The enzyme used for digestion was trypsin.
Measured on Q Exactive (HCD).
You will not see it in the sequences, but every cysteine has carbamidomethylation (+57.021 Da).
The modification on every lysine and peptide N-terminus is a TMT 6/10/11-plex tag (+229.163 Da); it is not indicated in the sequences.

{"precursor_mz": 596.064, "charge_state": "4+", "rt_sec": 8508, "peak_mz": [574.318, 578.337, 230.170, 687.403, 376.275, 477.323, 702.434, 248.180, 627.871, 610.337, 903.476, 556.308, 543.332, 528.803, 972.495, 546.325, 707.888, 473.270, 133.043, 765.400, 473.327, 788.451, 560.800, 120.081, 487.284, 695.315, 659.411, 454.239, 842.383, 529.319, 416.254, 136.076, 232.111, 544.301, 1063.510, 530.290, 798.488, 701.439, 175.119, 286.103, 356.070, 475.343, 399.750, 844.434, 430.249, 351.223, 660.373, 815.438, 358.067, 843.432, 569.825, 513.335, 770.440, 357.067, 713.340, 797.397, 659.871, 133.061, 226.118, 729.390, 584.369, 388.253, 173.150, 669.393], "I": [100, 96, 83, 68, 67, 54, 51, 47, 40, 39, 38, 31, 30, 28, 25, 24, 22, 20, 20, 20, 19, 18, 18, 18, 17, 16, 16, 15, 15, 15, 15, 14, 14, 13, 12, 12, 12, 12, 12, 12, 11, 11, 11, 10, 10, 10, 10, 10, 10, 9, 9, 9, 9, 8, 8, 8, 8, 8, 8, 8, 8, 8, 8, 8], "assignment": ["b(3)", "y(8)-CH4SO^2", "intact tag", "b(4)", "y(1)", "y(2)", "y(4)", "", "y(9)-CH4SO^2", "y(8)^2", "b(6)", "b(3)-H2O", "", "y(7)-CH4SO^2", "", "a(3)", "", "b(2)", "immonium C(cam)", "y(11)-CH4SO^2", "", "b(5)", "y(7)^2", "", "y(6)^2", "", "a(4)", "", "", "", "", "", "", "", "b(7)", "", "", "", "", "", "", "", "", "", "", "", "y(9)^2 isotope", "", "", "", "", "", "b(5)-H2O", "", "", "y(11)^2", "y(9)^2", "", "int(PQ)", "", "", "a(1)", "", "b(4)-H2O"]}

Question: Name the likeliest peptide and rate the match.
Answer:
#1 WGTLTDCVVM(ox)RDPQTK	99%

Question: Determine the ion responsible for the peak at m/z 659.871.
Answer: The m/z 659.871 peak is y(9)^2, meaning the last 9 residues (VVMRDPQTK), charge 2+.

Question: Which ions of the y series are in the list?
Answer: y1, y2, y4, y6, y7, y8, y9 and y11.

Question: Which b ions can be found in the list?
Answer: b2, b3, b4, b5, b6 and b7.

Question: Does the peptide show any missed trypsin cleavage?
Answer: No cut occurred after R11, so the count is 1.